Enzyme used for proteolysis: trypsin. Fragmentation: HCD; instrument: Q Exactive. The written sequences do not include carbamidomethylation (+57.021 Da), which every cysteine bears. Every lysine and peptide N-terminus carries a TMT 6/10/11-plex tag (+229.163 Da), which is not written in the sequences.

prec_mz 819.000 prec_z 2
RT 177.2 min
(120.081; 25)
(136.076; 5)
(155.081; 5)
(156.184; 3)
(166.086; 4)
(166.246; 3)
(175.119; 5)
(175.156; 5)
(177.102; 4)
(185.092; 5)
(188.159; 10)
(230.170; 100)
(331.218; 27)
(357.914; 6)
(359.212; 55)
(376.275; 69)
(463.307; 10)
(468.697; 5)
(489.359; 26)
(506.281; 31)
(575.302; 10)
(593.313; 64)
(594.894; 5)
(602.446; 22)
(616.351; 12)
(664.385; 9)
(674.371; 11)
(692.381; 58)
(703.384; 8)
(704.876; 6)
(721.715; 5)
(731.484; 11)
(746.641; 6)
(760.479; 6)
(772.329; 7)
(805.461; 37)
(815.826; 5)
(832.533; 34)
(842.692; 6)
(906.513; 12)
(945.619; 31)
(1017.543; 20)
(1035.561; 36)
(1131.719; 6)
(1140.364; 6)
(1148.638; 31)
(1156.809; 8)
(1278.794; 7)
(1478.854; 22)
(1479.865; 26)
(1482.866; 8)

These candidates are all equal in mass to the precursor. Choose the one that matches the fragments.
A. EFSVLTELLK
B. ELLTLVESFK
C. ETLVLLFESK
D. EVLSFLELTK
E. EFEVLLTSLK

Answer: A
Number of matched b and y ions: 16 for A, 3 for B, 4 for C, 5 for D and 7 for E.

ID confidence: 0.99
Interpreted peaks:
y1: 376.275
y2: 489.359
y3: 602.446
y4: 731.484
y5: 832.533
y6: 945.619
y8: 1131.719
y9: 1278.794
b1: 359.212
b2: 506.281
b3: 593.313
b4: 692.381
b5: 805.461
b6: 906.513
b7: 1035.561
b8: 1148.638
b3-H2O: 575.302
b4-H2O: 674.371
b7-H2O: 1017.543
a1: 331.218
a4: 664.385
immonium F: 120.081
intact tag: 230.170